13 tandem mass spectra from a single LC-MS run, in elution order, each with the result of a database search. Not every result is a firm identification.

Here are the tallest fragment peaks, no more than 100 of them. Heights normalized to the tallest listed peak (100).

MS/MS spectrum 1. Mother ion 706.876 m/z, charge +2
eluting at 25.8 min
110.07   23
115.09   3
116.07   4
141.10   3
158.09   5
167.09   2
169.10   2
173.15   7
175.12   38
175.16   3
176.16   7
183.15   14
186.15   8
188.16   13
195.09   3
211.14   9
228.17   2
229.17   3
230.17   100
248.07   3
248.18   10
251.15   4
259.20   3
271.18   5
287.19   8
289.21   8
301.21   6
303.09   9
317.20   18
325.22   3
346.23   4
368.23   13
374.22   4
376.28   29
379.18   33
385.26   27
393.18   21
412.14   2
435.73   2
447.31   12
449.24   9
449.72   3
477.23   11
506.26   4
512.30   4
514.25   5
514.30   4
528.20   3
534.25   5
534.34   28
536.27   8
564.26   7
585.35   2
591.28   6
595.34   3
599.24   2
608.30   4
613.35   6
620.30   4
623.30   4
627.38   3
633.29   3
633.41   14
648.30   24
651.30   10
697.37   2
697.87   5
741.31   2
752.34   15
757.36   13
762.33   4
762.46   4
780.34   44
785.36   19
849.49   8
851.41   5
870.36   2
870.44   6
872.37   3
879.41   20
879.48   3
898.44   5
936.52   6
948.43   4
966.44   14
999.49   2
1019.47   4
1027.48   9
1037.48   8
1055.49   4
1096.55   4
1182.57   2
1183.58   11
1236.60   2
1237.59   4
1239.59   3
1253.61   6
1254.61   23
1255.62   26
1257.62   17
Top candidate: [TMT6plex]-GSC[Carbamidomethyl]GGHLEPLR at M+1
Match probability: 90%
Not ruled out: nothing close
Species: Plasmodium falciparum
Fragment ions:
110.07 imm H
158.09 y1-NH3
175.12 y1
230.17 cleaved tag
259.20 a1
271.18 y2-NH3
287.19 b1
346.23 a2
368.23 y3-NH3
374.22 b2
385.26 y3
393.18 b6²⁺
412.14 internal C[Carbamidomethyl]GGH
449.72 b7²⁺
506.26 a3
514.25 b8²⁺
514.30 y4
534.25 b3
591.28 b4
620.30 a5
627.38 y5
648.30 b5
697.37 prec-H2O²⁺
697.87 prec-H2O²⁺ isotope
757.36 a6
785.36 b6
870.44 a7
898.44 b7
999.49 a8
1027.48 b8

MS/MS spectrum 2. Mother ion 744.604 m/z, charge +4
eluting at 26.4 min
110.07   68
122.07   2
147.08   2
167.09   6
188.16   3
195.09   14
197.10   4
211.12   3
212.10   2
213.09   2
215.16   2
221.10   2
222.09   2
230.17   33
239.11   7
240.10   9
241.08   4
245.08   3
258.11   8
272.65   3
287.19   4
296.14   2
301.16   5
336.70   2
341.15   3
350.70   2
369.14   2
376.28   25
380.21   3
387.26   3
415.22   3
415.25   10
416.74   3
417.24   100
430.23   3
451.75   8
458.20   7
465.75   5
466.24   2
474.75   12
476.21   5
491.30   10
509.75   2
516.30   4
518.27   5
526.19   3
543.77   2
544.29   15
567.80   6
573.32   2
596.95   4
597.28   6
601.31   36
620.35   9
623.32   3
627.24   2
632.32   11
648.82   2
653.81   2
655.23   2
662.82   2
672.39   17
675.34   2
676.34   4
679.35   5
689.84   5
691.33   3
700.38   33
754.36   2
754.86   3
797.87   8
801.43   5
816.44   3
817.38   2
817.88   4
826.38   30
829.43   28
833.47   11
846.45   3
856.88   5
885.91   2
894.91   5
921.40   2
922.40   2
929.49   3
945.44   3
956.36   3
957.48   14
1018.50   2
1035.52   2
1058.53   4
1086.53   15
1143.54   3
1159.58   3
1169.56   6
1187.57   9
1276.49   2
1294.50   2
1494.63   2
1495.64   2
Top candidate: [TMT6plex]-GQEGVEQETHGSEDEVSN[Deamidated]GREDK[TMT6plex]
Match probability: 99%
Not ruled out: nothing close
Species: Plasmodium falciparum
Fragment ions:
110.07 imm H
167.09 internal HG-CO
195.09 internal HG
211.12 internal TH-CO
221.10 internal TH-H2O
230.17 cleaved tag
239.11 internal TH
240.10 internal QE-H2O
245.08 internal ED
258.11 internal QE
287.19 b1
296.14 internal THG
376.28 y1
380.21 y4-NH3²⁺
387.26 a2
415.25 b2
417.24 y5²⁺
458.20 internal N[Deamidated]GRE
465.75 y6-H2O²⁺
466.24 y6-NH3²⁺
474.75 y6²⁺
491.30 y2
509.75 y7-NH3²⁺
516.30 a3
518.27 y7²⁺
544.29 b3
567.80 y8²⁺
573.32 a4
596.95 y14³⁺
597.28 y14³⁺ isotope
601.31 b4
620.35 y3
623.32 y9-H2O²⁺
632.32 y9²⁺
653.81 b10-H2O²⁺
662.82 b10²⁺
672.39 a5
689.84 y10²⁺
691.33 b11²⁺
700.38 b5
754.36 y11²⁺
754.86 y11²⁺ isotope
797.87 y12²⁺
801.43 a6
816.44 y5-NH3
817.38 y13-H2O²⁺
817.88 y13-H2O²⁺ isotope
826.38 y13²⁺
829.43 b6
833.47 y5
856.88 b14²⁺
885.91 y14-H2O²⁺
894.91 y14²⁺
921.40 b15²⁺
929.49 a7
945.44 y15²⁺
957.48 b7
1018.50 y7-NH3
1035.52 y7
1058.53 a8
1086.53 b8
1159.58 a9
1169.56 b9-H2O
1187.57 b9

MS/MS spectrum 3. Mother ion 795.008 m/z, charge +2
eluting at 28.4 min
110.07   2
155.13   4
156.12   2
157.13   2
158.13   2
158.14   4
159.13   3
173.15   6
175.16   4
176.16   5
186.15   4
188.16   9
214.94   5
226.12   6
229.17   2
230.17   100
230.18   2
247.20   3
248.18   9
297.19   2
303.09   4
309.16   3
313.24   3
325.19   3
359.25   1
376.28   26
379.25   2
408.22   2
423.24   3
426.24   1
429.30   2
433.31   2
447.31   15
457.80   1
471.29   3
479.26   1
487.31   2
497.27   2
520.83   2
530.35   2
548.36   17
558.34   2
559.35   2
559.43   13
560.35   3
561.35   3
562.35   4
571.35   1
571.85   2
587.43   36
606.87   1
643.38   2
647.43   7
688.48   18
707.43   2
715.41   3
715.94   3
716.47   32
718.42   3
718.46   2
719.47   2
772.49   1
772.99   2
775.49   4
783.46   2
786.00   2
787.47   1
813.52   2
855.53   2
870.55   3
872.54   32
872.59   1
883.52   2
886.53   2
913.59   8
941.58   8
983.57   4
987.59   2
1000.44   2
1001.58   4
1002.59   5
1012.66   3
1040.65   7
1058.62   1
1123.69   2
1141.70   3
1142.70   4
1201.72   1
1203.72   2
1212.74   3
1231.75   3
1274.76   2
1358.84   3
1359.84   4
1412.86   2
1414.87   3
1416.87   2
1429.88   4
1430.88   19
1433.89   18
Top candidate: [TMT6plex]-K[TMT6plex]EPGAVTAK[TMT6plex] at M+1
Match probability: 99%
Not ruled out: nothing close
Species: Plasmodium falciparum
Fragment ions:
226.12 internal PGA
230.17 cleaved tag
325.19 internal PGAV
359.25 y1-NH3
376.28 y1
426.24 internal PGAVT
429.30 y2-H2O
447.31 y2
471.29 b5²⁺
497.27 internal PGAVTA
520.83 b6²⁺
530.35 y3-H2O
548.36 y3
559.43 a1
562.35 b7-H2O²⁺
571.35 b7²⁺
571.85 b7²⁺ isotope
587.43 b1
606.87 b8²⁺
647.43 y4
688.48 a2
716.47 b2
718.46 y5
719.47 y5 isotope
775.49 y6
786.00 prec-NH3²⁺
813.52 b3
870.55 b4
872.54 y7
913.59 a5
941.58 b5
983.57 y8-H2O
1001.58 y8
1002.59 y8 isotope
1012.66 a6
1040.65 b6
1123.69 b7-H2O
1141.70 b7
1142.70 b7 isotope
1212.74 b8

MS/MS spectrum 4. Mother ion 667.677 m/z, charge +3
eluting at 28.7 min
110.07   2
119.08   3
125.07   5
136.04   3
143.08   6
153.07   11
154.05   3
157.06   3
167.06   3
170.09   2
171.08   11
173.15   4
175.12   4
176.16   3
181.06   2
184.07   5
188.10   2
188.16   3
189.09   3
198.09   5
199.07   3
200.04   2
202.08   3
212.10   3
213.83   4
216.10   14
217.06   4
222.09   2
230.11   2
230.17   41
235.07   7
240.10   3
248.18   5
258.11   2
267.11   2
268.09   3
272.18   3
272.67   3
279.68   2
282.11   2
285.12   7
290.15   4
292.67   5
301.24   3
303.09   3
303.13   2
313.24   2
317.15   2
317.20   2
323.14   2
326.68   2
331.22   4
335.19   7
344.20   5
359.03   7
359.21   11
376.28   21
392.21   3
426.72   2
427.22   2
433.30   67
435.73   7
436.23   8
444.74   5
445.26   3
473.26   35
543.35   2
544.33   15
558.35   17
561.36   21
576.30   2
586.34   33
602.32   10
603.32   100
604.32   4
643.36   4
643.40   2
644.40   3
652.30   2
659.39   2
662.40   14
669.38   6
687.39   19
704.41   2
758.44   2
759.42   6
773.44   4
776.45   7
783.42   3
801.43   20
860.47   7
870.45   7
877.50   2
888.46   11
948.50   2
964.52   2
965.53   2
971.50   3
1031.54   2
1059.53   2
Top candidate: [TMT6plex]-ENITNSM[Oxidation]STNTQGK[TMT6plex] at M+2
Match probability: 99%
Not ruled out: nothing close
Species: Plasmodium falciparum
Fragment ions:
171.08 internal ST-H2O
184.07 internal NS-H2O
188.10 internal TN-CO
189.09 internal ST
198.09 internal TN-H2O
202.08 internal NS
212.10 internal TQ-H2O
216.10 internal TN
217.06 internal SM[Oxidation]-H2O
230.11 internal TQ
230.17 cleaved tag
235.07 internal SM[Oxidation]
272.67 y3-NH3²⁺
285.12 internal TNS-H2O
303.13 internal TNS
317.15 internal TNT
331.22 a1
359.21 b1
376.28 y1
433.30 y2
445.26 a2
473.26 b2
543.35 y3-H2O
544.33 y3-NH3
558.35 a3
561.36 y3
586.34 b3
644.40 y4-H2O
659.39 a4
662.40 y4
669.38 b4-H2O
687.39 b4
758.44 y5-H2O
759.42 y5-NH3
773.44 a5
776.45 y5
783.42 b5-H2O
801.43 b5
860.47 y6-NH3
870.45 b6-H2O
877.50 y6
888.46 b6
964.52 y7
965.53 y7 isotope
971.50 b7-CH4SO

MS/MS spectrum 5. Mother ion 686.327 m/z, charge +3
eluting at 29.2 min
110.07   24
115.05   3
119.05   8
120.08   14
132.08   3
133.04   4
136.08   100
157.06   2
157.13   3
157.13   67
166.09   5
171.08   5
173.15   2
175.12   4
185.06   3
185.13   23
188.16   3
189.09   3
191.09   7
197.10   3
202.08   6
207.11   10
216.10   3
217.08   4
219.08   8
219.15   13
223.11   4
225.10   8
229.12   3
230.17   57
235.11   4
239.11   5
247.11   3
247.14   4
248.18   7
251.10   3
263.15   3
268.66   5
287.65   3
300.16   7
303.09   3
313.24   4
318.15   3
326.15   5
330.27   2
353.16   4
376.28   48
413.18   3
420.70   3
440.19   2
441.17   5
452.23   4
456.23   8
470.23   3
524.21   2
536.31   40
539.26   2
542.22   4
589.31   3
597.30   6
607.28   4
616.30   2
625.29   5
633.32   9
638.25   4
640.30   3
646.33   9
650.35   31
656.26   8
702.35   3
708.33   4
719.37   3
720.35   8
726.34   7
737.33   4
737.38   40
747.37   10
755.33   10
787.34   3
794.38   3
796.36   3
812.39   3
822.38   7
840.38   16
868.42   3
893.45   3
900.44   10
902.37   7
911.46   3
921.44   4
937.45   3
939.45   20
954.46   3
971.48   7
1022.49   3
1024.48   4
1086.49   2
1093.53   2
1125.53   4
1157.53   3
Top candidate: ALDTSHTNVM[Oxidation]AYSNC[Carbamidomethyl]K[TMT6plex]
Match probability: 99%
Not ruled out: nothing close
Fragment ions:
110.07 imm H
133.04 imm C(cam)
136.08 imm Y
157.13 a2
171.08 internal TS-H2O
185.13 b2
189.09 internal TS
191.09 internal M[Oxidation]A-CO
197.10 internal SH-CO
202.08 internal SN
207.11 internal AY-CO
216.10 internal TN
217.08 internal DT
219.08 internal M[Oxidation]A
223.11 internal YS-CO
225.10 internal SH
229.12 internal LD
230.17 cleaved tag
235.11 internal AY
239.11 internal HT
247.11 internal VM[Oxidation]
251.10 internal YS
268.66 y2²⁺
300.16 b3
318.15 internal VM[Oxidation]A
326.15 internal TSH
353.16 internal HTN
376.28 y1
420.70 b8²⁺
440.19 internal SHTN
441.17 internal DTSH
452.23 internal HTNV
470.23 b9²⁺
536.31 y2
597.30 a6
607.28 b6-H2O
625.29 b6
633.32 y3-NH3
650.35 y3
708.33 b7-H2O
719.37 y4-H2O
720.35 y4-NH3
726.34 b7
737.38 y4
812.39 a8
822.38 b8-H2O
840.38 b8
900.44 y5
911.46 a9
921.44 b9-H2O
939.45 b9
954.46 y6-NH3
971.48 y6
1022.49 b10-CH4SO
1086.49 b10
1093.53 b11-CH4SO
1157.53 b11

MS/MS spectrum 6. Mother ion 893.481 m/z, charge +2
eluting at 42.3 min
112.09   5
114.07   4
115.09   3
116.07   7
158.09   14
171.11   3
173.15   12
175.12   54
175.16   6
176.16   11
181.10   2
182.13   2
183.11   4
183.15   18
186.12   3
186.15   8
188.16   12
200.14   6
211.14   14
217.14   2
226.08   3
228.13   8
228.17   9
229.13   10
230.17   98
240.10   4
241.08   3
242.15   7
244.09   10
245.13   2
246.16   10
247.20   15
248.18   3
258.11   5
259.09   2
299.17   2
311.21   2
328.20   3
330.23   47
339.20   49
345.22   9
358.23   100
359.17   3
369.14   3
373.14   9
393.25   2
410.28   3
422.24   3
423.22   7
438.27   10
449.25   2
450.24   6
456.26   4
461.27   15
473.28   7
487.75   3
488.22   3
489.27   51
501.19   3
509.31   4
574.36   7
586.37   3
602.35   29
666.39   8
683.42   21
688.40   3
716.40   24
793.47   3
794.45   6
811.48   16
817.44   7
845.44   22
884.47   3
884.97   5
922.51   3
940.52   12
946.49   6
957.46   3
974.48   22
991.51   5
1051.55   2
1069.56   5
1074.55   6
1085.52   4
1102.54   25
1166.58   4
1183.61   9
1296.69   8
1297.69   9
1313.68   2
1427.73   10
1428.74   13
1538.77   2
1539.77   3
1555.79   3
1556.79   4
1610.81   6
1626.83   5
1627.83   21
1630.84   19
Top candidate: [TMT6plex]-QMLNEEQPLQVAR at M+1
Match probability: 99%
Not ruled out: nothing close
Species: Plasmodium falciparum
Fragment ions:
112.09 imm R-NH3
158.09 y1-NH3
171.11 internal VA
175.12 y1
183.15 internal PL-CO
200.14 internal LN-CO
211.14 internal PL
217.14 internal ML-CO
226.08 internal NE-H2O
228.13 internal LN
229.13 y2-NH3
230.17 cleaved tag
240.10 internal EQ-H2O
241.08 internal EE-H2O
242.15 internal LQ
244.09 internal NE
245.13 internal ML
246.16 y2
258.11 internal EQ
259.09 internal EE
299.17 internal QVA
328.20 y3-NH3
330.23 a1
339.20 internal QPL
345.22 y3
358.23 b1
359.17 internal MLN
373.14 internal NEE
438.27 internal PLQV
456.26 y4-NH3
461.27 a2
473.28 y4
488.22 internal MLNE
489.27 b2
501.19 internal NEEQ
509.31 internal PLQVA
574.36 a3
586.37 y5
602.35 b3
666.39 y6-NH3
683.42 y6
688.40 a4
716.40 b4
794.45 y7-NH3
811.48 y7
817.44 a5
845.44 b5
884.47 prec-NH3²⁺
884.97 prec-NH3²⁺ isotope
922.51 y8-H2O
940.52 y8
946.49 a6
957.46 b6-NH3
974.48 b6
1051.55 y9-H2O
1069.56 y9
1074.55 a7
1085.52 b7-NH3
1102.54 b7
1166.58 y10-NH3
1183.61 y10
1296.69 y11
1297.69 y11 isotope
1427.73 y12
1428.74 y12 isotope

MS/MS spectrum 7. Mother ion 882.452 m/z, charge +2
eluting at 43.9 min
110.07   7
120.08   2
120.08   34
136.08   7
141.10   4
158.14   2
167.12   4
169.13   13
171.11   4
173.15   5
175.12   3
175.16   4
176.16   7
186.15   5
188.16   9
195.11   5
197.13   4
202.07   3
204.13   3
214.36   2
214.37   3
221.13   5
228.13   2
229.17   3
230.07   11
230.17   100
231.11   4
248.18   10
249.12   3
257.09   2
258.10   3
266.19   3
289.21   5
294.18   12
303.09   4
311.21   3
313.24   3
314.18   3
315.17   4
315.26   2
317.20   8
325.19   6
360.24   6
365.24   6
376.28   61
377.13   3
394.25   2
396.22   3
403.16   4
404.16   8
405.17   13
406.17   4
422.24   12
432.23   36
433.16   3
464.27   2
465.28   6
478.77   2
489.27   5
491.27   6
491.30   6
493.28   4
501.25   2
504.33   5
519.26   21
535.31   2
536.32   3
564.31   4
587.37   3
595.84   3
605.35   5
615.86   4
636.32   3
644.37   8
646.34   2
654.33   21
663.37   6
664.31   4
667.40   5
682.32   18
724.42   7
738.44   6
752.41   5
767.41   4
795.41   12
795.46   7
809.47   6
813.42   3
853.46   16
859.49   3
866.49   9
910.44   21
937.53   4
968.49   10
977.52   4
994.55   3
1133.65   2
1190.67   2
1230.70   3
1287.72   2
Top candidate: [TMT6plex]-SDSYLN[Deamidated]TFNDK[TMT6plex] at M+1
Match probability: 90%
Not ruled out: nothing close
Fragment ions:
120.08 imm F
136.08 imm Y
230.17 cleaved tag
289.21 a1
317.20 b1
376.28 y1
432.23 b2
491.27 a3
491.30 y2
501.25 b3-H2O
519.26 b3
605.35 y3
654.33 a4
664.31 b4-H2O
682.32 b4
752.41 y4
767.41 a5
795.41 b5
853.46 y5
910.44 b6
968.49 y6

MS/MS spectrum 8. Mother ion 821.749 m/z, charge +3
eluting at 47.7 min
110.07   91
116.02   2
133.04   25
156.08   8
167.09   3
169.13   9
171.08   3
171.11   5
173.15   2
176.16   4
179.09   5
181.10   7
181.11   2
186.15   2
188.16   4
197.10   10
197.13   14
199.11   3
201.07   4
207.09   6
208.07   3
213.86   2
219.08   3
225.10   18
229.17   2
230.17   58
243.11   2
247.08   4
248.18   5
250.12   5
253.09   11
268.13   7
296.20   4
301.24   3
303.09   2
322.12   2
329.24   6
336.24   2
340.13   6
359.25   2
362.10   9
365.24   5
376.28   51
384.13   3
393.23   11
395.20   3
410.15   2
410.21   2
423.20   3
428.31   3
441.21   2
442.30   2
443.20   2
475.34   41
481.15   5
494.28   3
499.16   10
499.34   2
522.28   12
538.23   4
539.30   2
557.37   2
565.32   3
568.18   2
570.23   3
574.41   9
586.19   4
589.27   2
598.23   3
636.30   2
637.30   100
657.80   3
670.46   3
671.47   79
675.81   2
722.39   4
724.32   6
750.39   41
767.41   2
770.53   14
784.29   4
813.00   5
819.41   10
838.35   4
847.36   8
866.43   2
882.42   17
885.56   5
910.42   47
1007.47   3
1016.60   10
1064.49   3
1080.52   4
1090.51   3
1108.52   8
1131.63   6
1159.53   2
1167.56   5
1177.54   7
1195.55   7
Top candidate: [TMT6plex]-YEDIC[Carbamidomethyl]PTSHN[Deamidated]MDVPVVK[TMT6plex]
Match probability: 99%
Not ruled out: nothing close
Species: Plasmodium falciparum
Fragment ions:
110.07 imm H
133.04 imm C(cam)
169.13 internal VP-CO
171.11 internal PT-CO
181.10 internal PT-H2O
197.10 internal SH-CO
197.13 internal VP
199.11 internal PT
207.09 internal SH-H2O
219.08 internal N[Deamidated]M-CO
225.10 internal SH
230.17 cleaved tag
247.08 internal N[Deamidated]M
253.09 internal HN[Deamidated]
296.20 internal VPV
322.12 internal SHN[Deamidated]-H2O
336.24 y4²⁺
340.13 internal SHN[Deamidated]
359.25 y1-NH3
362.10 internal N[Deamidated]MD
365.24 a1
376.28 y1
384.13 internal HN[Deamidated]M
393.23 b1
423.20 internal PTSH
443.20 internal MDVP
475.34 y2
494.28 a2
499.16 internal HN[Deamidated]MD
522.28 b2
538.23 internal PTSHN[Deamidated]
574.41 y3
637.30 b3
657.80 b9-H2O²⁺
671.47 y4
722.39 a4
724.32 b10²⁺
750.39 b4
770.53 y5
838.35 b12-H2O²⁺
847.36 b12²⁺
882.42 a5
885.56 y6
910.42 b5
1007.47 b6
1016.60 y7
1080.52 a7
1090.51 b7-H2O
1108.52 b7
1131.63 y8
1167.56 a8
1177.54 b8-H2O
1195.55 b8

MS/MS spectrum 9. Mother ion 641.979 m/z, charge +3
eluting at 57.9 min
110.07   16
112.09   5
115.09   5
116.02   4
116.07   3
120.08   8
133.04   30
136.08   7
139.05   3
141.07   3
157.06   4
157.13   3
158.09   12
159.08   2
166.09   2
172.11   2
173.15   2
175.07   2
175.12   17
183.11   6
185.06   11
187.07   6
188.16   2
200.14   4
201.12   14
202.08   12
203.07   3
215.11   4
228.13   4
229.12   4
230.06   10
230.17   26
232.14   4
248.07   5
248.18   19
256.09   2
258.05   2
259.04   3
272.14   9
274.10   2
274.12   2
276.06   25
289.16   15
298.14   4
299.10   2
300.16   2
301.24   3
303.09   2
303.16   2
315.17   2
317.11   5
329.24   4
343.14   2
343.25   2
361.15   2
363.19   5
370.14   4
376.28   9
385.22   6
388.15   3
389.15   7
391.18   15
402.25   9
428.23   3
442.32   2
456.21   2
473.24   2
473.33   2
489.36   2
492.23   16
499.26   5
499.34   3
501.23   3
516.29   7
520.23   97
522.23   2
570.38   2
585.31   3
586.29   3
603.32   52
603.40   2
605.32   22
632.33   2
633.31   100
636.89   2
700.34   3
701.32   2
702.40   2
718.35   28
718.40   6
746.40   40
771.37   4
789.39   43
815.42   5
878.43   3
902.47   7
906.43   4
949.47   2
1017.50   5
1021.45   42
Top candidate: [TMT6plex]-C[Carbamidomethyl]EILC[Carbamidomethyl]DIADSNLGGR at M+2
Match probability: 90%
Not ruled out: nothing close
Species: Plasmodium falciparum
Fragment ions:
112.09 imm R-NH3
133.04 imm C(cam)
158.09 y1-NH3
175.12 y1
215.11 y2-NH3
228.13 internal LGG
230.17 cleaved tag
232.14 y2
256.09 internal ADS-H2O
272.14 y3-NH3
274.10 internal ADS
289.16 y3
299.10 internal DSN-H2O
300.16 internal DIA
315.17 internal SNL
317.11 internal DSN
385.22 y4-NH3
388.15 internal ADSN
389.15 internal LC[Carbamidomethyl]D
402.25 y4
499.26 y5-NH3
501.23 b2-H2O
516.29 y5
585.31 y6-H2O
586.29 y6-NH3
603.32 y6
632.33 b3
700.34 y7-H2O
701.32 y7-NH3
718.35 y7
771.37 y8-H2O
789.39 y8
902.47 y9
1017.50 y10

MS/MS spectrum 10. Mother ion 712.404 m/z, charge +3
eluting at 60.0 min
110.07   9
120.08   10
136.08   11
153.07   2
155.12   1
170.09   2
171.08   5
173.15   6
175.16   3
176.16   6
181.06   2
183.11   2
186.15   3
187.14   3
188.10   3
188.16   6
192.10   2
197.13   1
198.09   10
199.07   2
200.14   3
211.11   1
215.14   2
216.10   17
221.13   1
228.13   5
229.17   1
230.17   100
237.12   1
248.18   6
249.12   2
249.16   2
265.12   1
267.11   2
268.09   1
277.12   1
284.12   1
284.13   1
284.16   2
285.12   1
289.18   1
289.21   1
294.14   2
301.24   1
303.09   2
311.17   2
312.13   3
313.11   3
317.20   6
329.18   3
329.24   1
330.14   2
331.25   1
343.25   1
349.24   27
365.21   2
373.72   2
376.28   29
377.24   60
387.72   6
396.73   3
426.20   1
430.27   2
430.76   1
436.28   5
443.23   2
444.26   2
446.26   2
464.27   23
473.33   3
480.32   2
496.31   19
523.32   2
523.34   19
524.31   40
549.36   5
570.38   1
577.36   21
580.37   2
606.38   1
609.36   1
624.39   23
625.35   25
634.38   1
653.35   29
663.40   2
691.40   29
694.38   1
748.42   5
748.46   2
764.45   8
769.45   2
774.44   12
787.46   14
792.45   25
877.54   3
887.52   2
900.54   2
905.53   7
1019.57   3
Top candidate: [TMT6plex]-SFINTINTNLYTFK[TMT6plex] at M+1
Match probability: 99%
Not ruled out: nothing close
Species: Plasmodium falciparum
Fragment ions:
120.08 imm F
136.08 imm Y
230.17 cleaved tag
289.21 a1
311.17 internal INT-H2O
312.13 internal NTN-H2O
317.20 b1
329.18 internal INT
330.14 internal NTN
376.28 y1
436.28 a2
443.23 internal NTIN
446.26 b2-H2O
464.27 b2
523.34 y2
549.36 a3
577.36 b3
606.38 y3-H2O
624.39 y3
663.40 a4
691.40 b4
764.45 a5
769.45 y4-H2O
774.44 b5-H2O
787.46 y4
792.45 b5
877.54 a6
887.52 b6-H2O
900.54 y5
905.53 b6
1019.57 b7

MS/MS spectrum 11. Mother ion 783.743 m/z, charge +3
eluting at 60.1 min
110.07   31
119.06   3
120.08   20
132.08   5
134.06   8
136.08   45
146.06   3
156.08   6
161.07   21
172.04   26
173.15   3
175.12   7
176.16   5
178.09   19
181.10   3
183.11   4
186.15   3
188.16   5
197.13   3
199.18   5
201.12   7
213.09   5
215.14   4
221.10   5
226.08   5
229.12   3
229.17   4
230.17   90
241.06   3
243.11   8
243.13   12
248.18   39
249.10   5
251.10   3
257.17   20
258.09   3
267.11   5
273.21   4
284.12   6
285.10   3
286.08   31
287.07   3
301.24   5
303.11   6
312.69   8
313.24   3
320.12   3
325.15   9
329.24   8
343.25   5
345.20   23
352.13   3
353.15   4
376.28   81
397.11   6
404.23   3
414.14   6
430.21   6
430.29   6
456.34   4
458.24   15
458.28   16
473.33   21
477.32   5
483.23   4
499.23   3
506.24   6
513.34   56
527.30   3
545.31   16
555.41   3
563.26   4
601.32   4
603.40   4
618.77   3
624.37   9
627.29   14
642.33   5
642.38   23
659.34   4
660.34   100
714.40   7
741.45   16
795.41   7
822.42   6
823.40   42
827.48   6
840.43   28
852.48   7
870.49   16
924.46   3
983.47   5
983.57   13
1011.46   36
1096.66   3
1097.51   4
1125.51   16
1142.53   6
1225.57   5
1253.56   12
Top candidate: [TMT6plex]-DLSDYWN[Deamidated]QLLEVEHK[TMT6plex] at M+1
Match probability: 50%
Not ruled out: [TMT6plex]-DLSDYWN[Deamidated]Q[Deamidated]LLEVEHK[TMT6plex] (confidence 25%); [TMT6plex]-DLSDYWNQ[Deamidated]LLEVEHK[TMT6plex] at M+1 (confidence 10%)
The 1 Da shift has two readings: isotope or deamidation.
Species: Plasmodium falciparum
Fragment ions under the best match:
110.07 imm H
136.08 imm Y
183.11 internal LS-H2O
201.12 internal LS
215.14 internal LE-CO
229.12 internal EV
230.17 cleaved tag
243.13 internal LE
249.10 internal EH-H2O
257.17 y2²⁺
267.11 internal EH
312.69 y3-H2O²⁺
345.20 b1
376.28 y1
430.29 a2
458.28 b2
513.34 y2
527.30 b3-H2O
545.31 b3
624.37 y3-H2O
642.33 b4-H2O
642.38 y3
660.34 b4
741.45 y4
795.41 a5
823.40 b5
852.48 y5-H2O
870.49 y5
983.57 y6
1096.66 y7

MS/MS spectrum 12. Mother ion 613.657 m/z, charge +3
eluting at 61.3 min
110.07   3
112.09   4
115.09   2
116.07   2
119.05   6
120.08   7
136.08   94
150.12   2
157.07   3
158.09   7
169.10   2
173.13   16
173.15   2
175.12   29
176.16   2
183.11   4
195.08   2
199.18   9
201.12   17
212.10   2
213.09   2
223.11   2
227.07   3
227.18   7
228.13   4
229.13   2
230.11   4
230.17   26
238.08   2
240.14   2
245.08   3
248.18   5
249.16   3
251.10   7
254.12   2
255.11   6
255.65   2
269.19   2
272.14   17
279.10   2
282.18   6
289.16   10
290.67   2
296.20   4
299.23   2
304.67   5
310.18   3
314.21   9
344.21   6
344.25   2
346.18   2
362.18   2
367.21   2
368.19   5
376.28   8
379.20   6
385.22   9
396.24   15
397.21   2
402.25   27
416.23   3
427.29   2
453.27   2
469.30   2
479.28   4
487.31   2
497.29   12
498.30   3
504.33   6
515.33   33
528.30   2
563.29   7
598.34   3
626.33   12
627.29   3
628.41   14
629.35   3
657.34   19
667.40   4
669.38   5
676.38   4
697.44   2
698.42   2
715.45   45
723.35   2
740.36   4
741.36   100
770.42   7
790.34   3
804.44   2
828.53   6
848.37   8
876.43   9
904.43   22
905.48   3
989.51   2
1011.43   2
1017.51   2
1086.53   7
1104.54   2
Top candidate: none found

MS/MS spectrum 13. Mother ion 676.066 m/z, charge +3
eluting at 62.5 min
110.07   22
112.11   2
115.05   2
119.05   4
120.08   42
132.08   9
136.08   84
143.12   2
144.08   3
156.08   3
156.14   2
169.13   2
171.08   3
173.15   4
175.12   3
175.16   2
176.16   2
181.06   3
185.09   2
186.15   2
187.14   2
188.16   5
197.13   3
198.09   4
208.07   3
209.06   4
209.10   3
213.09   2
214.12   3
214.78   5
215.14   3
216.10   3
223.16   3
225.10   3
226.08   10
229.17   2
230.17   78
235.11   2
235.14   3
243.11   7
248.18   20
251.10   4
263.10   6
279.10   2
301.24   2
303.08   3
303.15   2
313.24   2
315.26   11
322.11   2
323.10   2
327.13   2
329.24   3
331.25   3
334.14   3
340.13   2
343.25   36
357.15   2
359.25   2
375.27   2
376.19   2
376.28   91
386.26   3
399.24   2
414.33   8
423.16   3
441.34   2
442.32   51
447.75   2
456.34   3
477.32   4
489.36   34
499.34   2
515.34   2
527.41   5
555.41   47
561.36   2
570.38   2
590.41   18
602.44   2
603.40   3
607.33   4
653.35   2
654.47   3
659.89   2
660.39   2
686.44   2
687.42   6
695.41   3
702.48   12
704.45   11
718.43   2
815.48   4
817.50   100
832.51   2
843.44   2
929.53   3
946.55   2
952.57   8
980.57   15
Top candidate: [TMT6plex]-LVIFDYVNQNTIK[TMT6plex] at M+1
Match probability: 99%
Not ruled out: nothing close
Species: Plasmodium falciparum
Fragment ions:
120.08 imm F
136.08 imm Y
187.14 internal TI-CO
197.13 internal TI-H2O
198.09 internal NT-H2O
214.12 internal VN
215.14 internal TI
216.10 internal NT
230.17 cleaved tag
235.11 internal FD-CO
243.11 internal NQ
251.10 internal DY-CO
263.10 internal FD
279.10 internal DY
315.26 a1
343.25 b1
357.15 internal NQN
359.25 y1-NH3
376.19 internal IFD
376.28 y1
414.33 a2
442.32 b2
489.36 y2
527.41 a3
555.41 b3
590.41 y3
653.35 y9-H2O²⁺
686.44 y4-H2O
687.42 y4-NH3
702.48 b4
704.45 y4
815.48 y5-NH3
817.50 b5
832.51 y5
929.53 y6-NH3
946.55 y6
952.57 a6
980.57 b6

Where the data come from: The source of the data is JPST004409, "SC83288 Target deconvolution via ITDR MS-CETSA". The sample was obtained from Plasmodium falciparum. Proteins were cut into peptides with trypsin. Mass spectrometer Q Exactive, fragmentation HCD.